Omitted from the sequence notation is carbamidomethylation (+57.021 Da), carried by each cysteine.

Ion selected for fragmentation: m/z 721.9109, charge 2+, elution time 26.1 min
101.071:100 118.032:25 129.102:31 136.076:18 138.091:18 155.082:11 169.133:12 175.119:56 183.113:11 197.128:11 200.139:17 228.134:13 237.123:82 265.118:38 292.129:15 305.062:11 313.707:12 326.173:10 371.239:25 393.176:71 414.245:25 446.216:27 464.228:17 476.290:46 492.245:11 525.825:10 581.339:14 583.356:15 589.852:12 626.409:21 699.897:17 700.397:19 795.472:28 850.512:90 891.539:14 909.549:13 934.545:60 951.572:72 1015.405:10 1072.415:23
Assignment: TYQVPVEVRPVR (0.99)
Modified residues: none
Calculated monoisotopic mass: 1441.8041 Da
Explained intensity: 63%
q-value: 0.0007
Peptide ends: one end was not made by the enzyme
Stretches of unproven order: T1-Y2, P5-E7, V8-R9, P10-V11
What each peak is: Imm-Q (101.071), Imm-Y (136.076), internal-VP-CO (169.133), y1+ (175.119), internal-VP (197.128), internal-QV-CO (200.139), internal-QV (228.134), a2+ (237.123), b2+ (265.118), internal-YQ (292.129), internal-PVE (326.173), y3+ (371.239), b3+ (393.176), y8++ (476.290), b4+ (492.245), y9++ (525.825), y10-NH3++ (581.339), y10++ (589.852), y5+ (626.409), y8-NH3+ (934.545), y8+ (951.572)

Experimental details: Experimental condition: method: data-dependent acquisition. Digestion of the proteins employed trypsin. Peptides were fragmented with HCD.